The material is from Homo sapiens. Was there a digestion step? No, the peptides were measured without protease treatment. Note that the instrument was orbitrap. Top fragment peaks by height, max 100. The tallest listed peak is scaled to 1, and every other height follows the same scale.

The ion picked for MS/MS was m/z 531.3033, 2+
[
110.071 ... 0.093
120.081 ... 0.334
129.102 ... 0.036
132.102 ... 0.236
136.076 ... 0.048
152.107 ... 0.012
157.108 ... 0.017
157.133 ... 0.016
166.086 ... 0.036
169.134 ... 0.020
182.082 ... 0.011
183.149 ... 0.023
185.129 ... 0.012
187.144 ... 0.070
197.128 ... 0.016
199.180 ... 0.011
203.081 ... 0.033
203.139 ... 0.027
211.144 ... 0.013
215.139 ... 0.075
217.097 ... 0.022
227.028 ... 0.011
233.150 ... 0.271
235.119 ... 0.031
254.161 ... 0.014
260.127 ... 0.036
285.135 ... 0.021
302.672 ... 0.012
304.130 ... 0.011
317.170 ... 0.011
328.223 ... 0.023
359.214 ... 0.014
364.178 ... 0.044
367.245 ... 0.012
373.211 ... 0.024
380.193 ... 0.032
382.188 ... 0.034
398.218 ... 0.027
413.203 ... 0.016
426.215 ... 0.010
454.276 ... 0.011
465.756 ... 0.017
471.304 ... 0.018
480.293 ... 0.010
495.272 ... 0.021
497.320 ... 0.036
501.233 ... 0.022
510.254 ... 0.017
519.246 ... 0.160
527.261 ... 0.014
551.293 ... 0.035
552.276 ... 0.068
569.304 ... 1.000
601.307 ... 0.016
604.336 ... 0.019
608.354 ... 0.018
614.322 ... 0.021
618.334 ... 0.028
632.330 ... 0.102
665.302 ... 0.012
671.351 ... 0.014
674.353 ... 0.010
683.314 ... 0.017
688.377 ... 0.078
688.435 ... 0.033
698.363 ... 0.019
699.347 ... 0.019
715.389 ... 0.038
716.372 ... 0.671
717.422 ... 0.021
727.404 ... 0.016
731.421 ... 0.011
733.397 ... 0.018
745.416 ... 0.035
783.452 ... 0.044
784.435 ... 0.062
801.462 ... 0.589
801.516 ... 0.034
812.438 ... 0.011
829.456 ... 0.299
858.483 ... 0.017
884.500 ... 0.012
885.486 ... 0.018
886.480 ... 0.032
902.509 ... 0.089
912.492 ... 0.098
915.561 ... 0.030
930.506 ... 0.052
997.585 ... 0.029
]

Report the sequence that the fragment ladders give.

The precursor's neutral mass is 1060.592 Da, given m/z 531.3033 and charge 2+.

Start at 1.007 (a proton) and follow the b series from the N-terminus:
b2 254.161: +253.154 = perhaps P + R (order unknown)
b3 367.245: +113.084 = L/I
b4 454.276: +87.031 = S
b5 569.304: +115.028 = D
b6 716.372: +147.068 = F
b7 829.456: +113.084 = L/I
b8 930.506: +101.050 = T
MH+ - H2O - last b ion: 113.08 = L/I

That gives [253.154]LSDFLTL; these steps do not settle the rest. I and L are not distinguished.

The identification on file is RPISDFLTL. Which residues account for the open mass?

The gap of 253.154 is RP, calculated 253.154.
Total: 1060.592 Da calculated, 1060.592 Da from the precursor.

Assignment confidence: high
Labelled peaks:
| m/z | ion |
|---|---|
| 120.081 | Imm-F |
| 132.102 | y1 |
| 183.149 | internal PI-CO |
| 211.144 | internal PI |
| 215.139 | y2-H2O |
| 233.150 | y2 |
| 254.161 | b2 |
| 328.223 | y3-H2O |
| 367.245 | b3 |
| 413.203 | internal PISD |
| 454.276 | b4 |
| 465.756 | b8++ |
| 551.293 | b5-H2O |
| 552.276 | b5-NH3 |
| 569.304 | b5 |
| 688.377 | a6 |
| 698.363 | b6-H2O |
| 699.347 | b6-NH3 |
| 716.372 | b6 |
| 801.462 | a7 |
| 812.438 | b7-NH3 |
| 829.456 | b7 |
| 902.509 | a8 |
| 912.492 | b8-H2O |
| 930.506 | b8 |
Another precursor seems to contribute: HPFHILIAL (2+, m/z 530.82): y2 203.139, b2 235.119, b3 382.188, b4 519.246, b5 632.330, b6 745.416